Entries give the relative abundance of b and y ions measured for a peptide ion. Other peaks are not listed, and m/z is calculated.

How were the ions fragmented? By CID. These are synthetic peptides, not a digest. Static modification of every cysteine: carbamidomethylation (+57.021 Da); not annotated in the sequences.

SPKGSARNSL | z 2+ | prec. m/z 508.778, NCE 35
185.092 3 b2
219.134 2 y2
313.187 6 b3
342.693 5 b7^2
352.688 2 y7^2
370.208 3 b4
399.714 9 b8^2
416.735 100 y8^2
443.230 29 b9^2
457.241 3 b5
465.262 16 y9^2
489.278 2 y4
560.315 3 y5
647.347 5 y6
684.379 2 b7
704.369 48 y7
798.422 2 b8
832.464 7 y8

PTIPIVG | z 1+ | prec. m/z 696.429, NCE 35
288.192 1 y3
312.192 4 b3
385.245 100 y4
409.245 3 b4
498.329 12 y5
522.329 16 b5
621.397 74 b6

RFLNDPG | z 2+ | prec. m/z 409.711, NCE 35
173.092 51 y2
288.119 12 y3
304.177 1 b2
323.669 2 b5^2
372.195 38 b6^2
417.261 5 b3
515.246 1 y5
531.304 14 b4
646.331 100 b5

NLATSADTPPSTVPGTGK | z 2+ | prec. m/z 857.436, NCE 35
299.171 2 b3
305.182 1 y3
362.203 2 y4
400.219 3 b4
459.256 100 y5
487.251 1 b5
558.325 10 y6
659.372 3 y7
673.315 6 b7
708.354 2 y15^2
743.873 3 y16^2
774.363 34 b8
843.457 4 y9
940.510 77 y10
1041.557 15 y11
1055.500 1 b11
1156.548 19 b12
1227.622 6 y13
1255.616 73 b13
1314.654 6 y14
1415.701 4 y15
1510.738 3 b16

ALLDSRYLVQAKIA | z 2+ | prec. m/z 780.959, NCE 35
331.234 2 y3
402.271 2 y4
466.764 3 b8^2
516.298 1 b9^2
530.330 7 y5
531.327 1 y9^2
574.843 11 y10^2
580.327 6 b10^2
615.846 5 b11^2
629.398 4 y6
632.356 1 y11^2
656.373 2 b6
679.893 11 b12^2
688.898 3 y12^2
736.435 100 b13^2
742.482 2 y7
745.440 5 y13^2
819.436 3 b7
905.545 2 y8
932.520 13 b8
1031.588 25 b9
1061.647 2 y9
1148.679 3 y10
1159.647 18 b10
1230.684 24 b11
1358.779 4 b12

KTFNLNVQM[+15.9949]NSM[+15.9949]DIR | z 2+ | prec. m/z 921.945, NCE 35
288.203 33 y2
604.345 6 b5
637.297 6 y5
751.340 11 y6
817.457 22 b7
834.890 11 b14^2
857.898 100 y14^2
898.376 17 y7
945.515 11 b8
1026.434 28 y8
1125.503 17 y9
1239.546 28 y10
1352.630 6 y11
1555.688 28 b13

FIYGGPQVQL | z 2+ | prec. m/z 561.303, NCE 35
260.160 11 y2
261.160 11 b2
359.229 8 y3
424.223 11 b3
481.245 100 b4
487.287 39 y4
538.266 42 b5
584.340 6 y5
698.383 19 y7
763.377 17 b7
861.446 25 y8
862.446 33 b8
974.531 3 y9
990.504 31 b9

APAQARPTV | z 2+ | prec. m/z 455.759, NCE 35
169.097 11 b2
240.134 6 b3
298.169 2 b6^2
316.187 13 y3
336.195 2 y6^2
346.696 2 b7^2
368.193 10 b4
371.714 7 y7^2
397.219 12 b8^2
420.240 100 y8^2
439.230 7 b5
472.288 14 y4
543.325 40 y5
595.331 16 b6
671.383 20 y6
742.421 33 y7
793.432 1 b8
839.473 1 y8

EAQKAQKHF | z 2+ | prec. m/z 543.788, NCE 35
166.086 2 y1
229.124 2 b4^2
303.145 100 y2
329.146 6 b3
379.719 12 y6^2
431.240 9 y3
443.748 2 y7^2
457.241 10 b4
461.249 80 b8^2
479.267 21 y8^2
528.278 4 b5
559.299 10 y4
630.336 29 y5
656.336 6 b6
758.431 26 y6
784.431 49 b7
886.489 6 y7

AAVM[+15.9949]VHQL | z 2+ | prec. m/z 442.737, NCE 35
143.081 5 b2
242.150 10 b3
260.160 2 y2
322.165 1 y5^2
371.699 100 y6^2
377.189 11 b7^2
389.185 12 b4
397.219 17 y3
407.218 11 y7^2
488.254 9 b5
496.288 20 y4
625.313 4 b6
643.323 35 y5
742.392 23 y6
753.371 5 b7
813.429 1 y7